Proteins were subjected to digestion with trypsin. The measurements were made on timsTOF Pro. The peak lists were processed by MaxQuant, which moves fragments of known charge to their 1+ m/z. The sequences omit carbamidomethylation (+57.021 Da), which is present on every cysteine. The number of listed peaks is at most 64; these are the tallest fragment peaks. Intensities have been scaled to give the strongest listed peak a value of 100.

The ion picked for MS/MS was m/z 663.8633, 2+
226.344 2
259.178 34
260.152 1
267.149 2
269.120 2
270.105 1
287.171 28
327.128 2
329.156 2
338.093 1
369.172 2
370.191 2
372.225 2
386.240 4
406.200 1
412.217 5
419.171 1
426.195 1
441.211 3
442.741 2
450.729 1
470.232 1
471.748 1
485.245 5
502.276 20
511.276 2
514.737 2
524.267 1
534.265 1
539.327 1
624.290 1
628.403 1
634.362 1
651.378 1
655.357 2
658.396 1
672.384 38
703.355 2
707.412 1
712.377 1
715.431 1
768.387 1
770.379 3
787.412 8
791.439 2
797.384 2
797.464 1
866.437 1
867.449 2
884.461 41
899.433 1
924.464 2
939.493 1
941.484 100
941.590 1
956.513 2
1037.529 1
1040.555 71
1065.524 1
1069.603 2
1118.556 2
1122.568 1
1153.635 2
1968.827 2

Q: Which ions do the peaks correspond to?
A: 941.484 = y9, 1040.555 = y10, 884.461 = y8, 672.384 = y6, 259.178 = a2, 287.171 = b2, 502.276 = y4, 787.412 = y7, 485.245 = y4-NH3, 386.240 = b3, 770.379 = y7-NH3, 327.128 = internal-GPDG, 867.449 = y8-NH3, 1153.635 = y11, 655.357 = b6, 442.741 = y8++, 924.464 = y9-NH3, 712.377 = b7

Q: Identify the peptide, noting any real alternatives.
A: [Delta:H(2)C(2)]-FLVGPDGIPVMR (confidence 0.85); else anything else (confidence 0.15)

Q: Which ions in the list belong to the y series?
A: y4, y6, y7, y8, y9, y10 and y11.

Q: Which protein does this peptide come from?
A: Epididymal secretory glutathione peroxidase (Gpx5, P21765), residues 186 to 197; number of other genes with the same peptide: 1.

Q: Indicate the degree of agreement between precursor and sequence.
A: Calc. m/z 663.8656, error -3.4 ppm.

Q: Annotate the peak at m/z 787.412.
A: The annotation at m/z 787.412 is y7, which stands for the last 7 residues (DGIPVMR), charge 1+.